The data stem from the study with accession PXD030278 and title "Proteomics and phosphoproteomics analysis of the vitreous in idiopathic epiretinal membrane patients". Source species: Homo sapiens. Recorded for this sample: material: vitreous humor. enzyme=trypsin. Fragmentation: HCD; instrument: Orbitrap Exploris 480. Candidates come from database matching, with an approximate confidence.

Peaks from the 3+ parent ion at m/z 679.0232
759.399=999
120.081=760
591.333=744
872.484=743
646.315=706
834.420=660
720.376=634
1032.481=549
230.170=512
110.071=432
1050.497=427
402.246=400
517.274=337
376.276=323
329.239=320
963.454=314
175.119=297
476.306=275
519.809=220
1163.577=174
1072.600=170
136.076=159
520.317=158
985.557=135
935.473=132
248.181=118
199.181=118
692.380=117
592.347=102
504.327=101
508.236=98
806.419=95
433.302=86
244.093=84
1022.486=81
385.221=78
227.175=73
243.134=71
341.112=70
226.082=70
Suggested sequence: (tmt)-VFDENESLLLEDNIR
Chance of being right: 0.99
Modifications: a TMT 6/10/11-plex tag on the N-terminus; Calculated monoisotopic mass: 2034.0472 Da; Bond coverage: 13 of 14; Source protein: Ceruloplasmin (CP, P00450); Precursor neutral mass: 2034.048 Da; Peptide ends: one end was not made by the enzyme
Assignments: 120.08 immonium F, 175.12 y1, 199.18 int(LL-CO), 226.08 int(EN-H2O), 227.18 int(LL), 230.17 intact tag, 243.13 int(LE), 244.09 int(EN), 329.24 b1, 385.22 y3-NH3, 402.25 y3, 476.31 b2, 517.27 y4, 591.33 b3, 646.32 y5, 692.38 a4, 720.38 b4, 759.40 y6, 806.42 a5, 834.42 b5, 872.48 y7, 935.47 a6, 963.45 b6, 1032.48 b7-H2O, 1050.50 b7, 1072.60 y9, 1163.58 b8